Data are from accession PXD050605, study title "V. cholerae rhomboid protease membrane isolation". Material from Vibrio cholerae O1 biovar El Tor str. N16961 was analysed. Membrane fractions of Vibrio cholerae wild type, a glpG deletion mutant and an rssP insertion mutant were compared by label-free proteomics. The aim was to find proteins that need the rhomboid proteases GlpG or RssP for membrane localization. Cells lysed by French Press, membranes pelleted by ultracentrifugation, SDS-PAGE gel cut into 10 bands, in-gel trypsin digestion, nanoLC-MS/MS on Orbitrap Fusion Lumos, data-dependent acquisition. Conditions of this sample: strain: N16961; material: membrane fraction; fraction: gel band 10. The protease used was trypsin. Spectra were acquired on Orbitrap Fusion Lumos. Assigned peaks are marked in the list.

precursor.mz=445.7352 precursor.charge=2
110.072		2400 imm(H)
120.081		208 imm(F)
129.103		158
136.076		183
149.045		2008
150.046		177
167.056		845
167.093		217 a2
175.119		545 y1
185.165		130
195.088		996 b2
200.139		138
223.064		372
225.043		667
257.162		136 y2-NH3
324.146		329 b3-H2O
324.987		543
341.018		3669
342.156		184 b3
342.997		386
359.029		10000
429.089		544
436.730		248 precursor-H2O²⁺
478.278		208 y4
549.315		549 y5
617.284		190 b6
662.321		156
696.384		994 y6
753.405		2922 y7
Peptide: HGFAGFVR (prob. 99%)
Mods: none
Molecular formula: C42H59N13O9
Precursor mass error: -0.0 ppm
Matched intensity: 34%
Cleavages seen: 6 of 7
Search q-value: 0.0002
Neutral mass: 889.456 Da
Residues the ladder does not order: G5-F6